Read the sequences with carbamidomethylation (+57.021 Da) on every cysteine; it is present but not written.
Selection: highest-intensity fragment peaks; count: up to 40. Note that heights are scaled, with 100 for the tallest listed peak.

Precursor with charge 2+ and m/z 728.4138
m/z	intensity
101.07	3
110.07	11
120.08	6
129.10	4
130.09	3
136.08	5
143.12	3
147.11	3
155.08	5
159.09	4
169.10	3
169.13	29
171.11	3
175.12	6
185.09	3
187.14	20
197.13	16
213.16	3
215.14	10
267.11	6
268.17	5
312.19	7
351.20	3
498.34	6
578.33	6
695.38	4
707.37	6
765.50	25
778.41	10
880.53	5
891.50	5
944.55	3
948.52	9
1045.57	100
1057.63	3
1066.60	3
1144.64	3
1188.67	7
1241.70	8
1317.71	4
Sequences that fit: {"TLPVPGLAEGGIGFK": "confident"}
Modified residues: none | Elemental formula: C68H110N16O19 | Monoisotopic mass: 1454.8133 Da | Matched intensity: 64% | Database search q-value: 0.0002 | Organism: Streptomyces rimosus | Residues the ladder does not order: T1-L2, G10-I12, G13-F14
Peaks accounted for: 120.08 (F immonium) | 129.10 (y1-H2O) | 130.09 (y1-NH3) | 143.12 (GL-CO internal) | 147.11 (y1) | 155.08 (PG internal) | 171.11 (GL internal) | 187.14 (a2) | 197.13 (b2-H2O) | 215.14 (b2) | 268.17 (PGL internal) | 312.19 (b3) | 351.20 (y3) | 578.33 (y6) | 707.37 (y7) | 778.41 (y8) | 891.50 (y9) | 948.52 (y10) | 1045.57 (y11) | 1144.64 (y12) | 1241.70 (y13)

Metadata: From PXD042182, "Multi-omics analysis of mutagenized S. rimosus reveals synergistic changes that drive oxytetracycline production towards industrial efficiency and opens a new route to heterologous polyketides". The sample originates from Streptomyces rimosus subsp. rimosus. Sample details: material: cells. The peptides result from digestion with trypsin. Instrument | Q Exactive HF. The software merged each recognised isotope cluster into one peak at charge 1.